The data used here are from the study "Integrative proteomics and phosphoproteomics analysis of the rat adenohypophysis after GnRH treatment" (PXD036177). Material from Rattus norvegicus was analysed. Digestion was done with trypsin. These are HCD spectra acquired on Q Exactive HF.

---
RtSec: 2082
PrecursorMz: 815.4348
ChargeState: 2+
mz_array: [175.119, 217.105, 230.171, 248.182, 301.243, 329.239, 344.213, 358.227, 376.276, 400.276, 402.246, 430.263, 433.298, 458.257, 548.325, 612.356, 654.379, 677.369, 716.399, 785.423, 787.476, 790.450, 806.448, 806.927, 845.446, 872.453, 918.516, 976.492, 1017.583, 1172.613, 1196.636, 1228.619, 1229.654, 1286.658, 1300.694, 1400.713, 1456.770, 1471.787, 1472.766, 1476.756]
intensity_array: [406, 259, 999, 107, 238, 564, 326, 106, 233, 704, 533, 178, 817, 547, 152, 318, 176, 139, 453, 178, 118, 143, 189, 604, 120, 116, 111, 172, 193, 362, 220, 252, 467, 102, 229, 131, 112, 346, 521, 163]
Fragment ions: 175.119: y1 +R, 402.246: y3 +QV, 845.446: y7, 976.492: y8 +M, 1172.613: y10 +PV, 1286.658: y11 +N, 344.213: b1 +[+229.1629]-N, 458.257: b2 +N, 654.379: b4 +PV, 785.423: b5 +M, 872.453: b6 +S, 1228.619: b9 +LQD, 430.263: a2, 806.927: precursor-NH3²⁺, 230.171: whole tag
Best candidate: [+229.1629]-NNPVMSLQDQVR - 99%
Modifications: a TMT 6/10/11-plex tag on the N-terminus; Chemical formula: C65[13C]4H117N20[15N]O22S; Calculated monoisotopic mass: 1628.8507 Da; Precursor error: +2.6 ppm; Explained intensity: 42%; Cleavages seen: 7 of 11; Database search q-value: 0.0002; Protein: Heparan sulfate 2-O-sulfotransferase 1 (Hs2st1, G3V7N0); Residues: 112-123; Residues whose order the peaks leave open: P3-V4, L7-D9, Q10-V11